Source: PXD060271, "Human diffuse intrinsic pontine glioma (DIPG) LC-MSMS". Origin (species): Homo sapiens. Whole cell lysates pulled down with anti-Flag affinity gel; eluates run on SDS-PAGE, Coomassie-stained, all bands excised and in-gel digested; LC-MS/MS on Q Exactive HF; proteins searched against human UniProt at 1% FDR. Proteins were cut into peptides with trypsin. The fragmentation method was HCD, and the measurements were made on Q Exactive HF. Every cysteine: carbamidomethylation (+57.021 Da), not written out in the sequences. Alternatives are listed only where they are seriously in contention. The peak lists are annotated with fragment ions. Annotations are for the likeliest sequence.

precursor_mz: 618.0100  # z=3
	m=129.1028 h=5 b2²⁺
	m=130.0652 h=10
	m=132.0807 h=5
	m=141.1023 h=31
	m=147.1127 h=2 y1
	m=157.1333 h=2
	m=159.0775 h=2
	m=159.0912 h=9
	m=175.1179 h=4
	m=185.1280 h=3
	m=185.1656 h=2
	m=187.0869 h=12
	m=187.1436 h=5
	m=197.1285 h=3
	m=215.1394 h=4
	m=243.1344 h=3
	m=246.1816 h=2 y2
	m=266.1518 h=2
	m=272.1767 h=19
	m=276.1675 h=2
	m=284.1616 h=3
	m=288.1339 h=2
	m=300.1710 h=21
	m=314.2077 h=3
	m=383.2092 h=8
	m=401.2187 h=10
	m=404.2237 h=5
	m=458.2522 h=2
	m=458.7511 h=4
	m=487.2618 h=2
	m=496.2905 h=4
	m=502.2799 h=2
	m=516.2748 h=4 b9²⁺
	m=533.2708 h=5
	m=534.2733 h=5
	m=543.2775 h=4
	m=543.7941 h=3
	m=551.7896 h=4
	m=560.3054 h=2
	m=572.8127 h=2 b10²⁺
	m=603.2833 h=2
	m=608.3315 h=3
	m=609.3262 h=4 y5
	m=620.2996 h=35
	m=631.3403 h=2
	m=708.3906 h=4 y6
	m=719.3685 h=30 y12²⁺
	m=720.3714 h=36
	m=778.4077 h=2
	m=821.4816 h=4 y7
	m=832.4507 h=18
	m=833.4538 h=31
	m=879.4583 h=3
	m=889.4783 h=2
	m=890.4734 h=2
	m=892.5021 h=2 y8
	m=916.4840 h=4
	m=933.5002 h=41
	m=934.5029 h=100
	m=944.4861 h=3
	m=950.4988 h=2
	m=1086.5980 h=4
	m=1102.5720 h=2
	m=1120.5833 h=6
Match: KKGTHFNFAIVFTDVK
Estimated confidence: 90%
PTMs: none; Formula: C88H134N22O22; Mass error: +2.1 ppm; Intensity explained: 10%; Backbone bonds with an ion: 8 of 15; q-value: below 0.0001; Neutral mass: 1851.008 Da; Order taken from the database: G3-T4, H5-F8, F12-D14